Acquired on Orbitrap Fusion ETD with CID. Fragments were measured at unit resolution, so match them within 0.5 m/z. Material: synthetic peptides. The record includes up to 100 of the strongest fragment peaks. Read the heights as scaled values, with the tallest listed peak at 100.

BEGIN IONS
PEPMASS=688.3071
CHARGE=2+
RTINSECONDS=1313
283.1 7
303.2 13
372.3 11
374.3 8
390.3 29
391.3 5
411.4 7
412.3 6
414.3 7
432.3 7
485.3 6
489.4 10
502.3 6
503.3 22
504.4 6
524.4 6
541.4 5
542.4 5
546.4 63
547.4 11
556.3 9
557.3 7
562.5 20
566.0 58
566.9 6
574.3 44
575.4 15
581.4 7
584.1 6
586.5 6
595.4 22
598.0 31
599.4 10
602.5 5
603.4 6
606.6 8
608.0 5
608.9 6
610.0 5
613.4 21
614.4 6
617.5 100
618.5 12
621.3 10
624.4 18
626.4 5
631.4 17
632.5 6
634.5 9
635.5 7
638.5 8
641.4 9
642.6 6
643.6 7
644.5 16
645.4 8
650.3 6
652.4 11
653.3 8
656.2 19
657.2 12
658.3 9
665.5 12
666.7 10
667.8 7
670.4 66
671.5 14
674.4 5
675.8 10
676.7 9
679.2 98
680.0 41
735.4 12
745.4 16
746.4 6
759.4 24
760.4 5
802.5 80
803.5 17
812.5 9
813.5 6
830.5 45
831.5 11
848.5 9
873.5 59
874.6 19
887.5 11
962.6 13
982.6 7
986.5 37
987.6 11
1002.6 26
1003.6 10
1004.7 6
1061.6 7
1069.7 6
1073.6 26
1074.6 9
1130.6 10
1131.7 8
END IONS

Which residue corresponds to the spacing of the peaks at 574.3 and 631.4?
Peak-to-peak difference 57.1; matches glycine (G), residue mass 57.0.

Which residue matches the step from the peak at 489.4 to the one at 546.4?
The match is glycine (G): gap 57.0, residue mass 57.0.

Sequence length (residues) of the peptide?
It contains 14 residues.

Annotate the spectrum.
617.5 = y6 or y12²⁺, 679.2 = precursor-H2O²⁺, 802.5 = y8, 546.4 = y5, 873.5 = y9, 830.5 = b9, 574.3 = b6, 986.5 = b11, 598.0 = b13²⁺, 390.3 = y3, 1073.6 = y11, 1002.6 = y10, 759.4 = b8, 503.3 = b5, 613.4 = b7-H2O, 874.6 = y9 M+1, 803.5 = y8 M+1, 631.4 = b7, 745.4 = y7, 575.4 = b6 M+1, 303.2 = b3, 831.5 = b9 M+1, 987.6 = b11 M+1, 887.5 = b10, 372.3 = y3-H2O, 547.4 = y5 M+1, 1003.6 = y10 M+1, 599.4 = y6-H2O, 489.4 = y4, 812.5 = b9-H2O, 556.3 = b6-H2O, 1074.6 = y11 M+1, 374.3 = b4, 603.4 = a7, 485.3 = b5-H2O, 614.4 = b7-H2O M+1, 632.5 = b7 M+1, 504.4 = b5 M+1, 746.4 = y7 M+1, 391.3 = y3 M+1, 760.4 = b8 M+1

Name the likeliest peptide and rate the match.
AAC(cam)AEAGQAGVHAY, 0.99

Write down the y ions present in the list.
y3, y4, y5, y7, y8, y9, y10 and y11.

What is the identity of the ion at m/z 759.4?
m/z 759.4, ion b8, the first 8 residues (AACAEAGQ), charge 1+.

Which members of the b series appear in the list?
b3, b4, b5, b6, b7, b8, b9, b10, b11 and b13.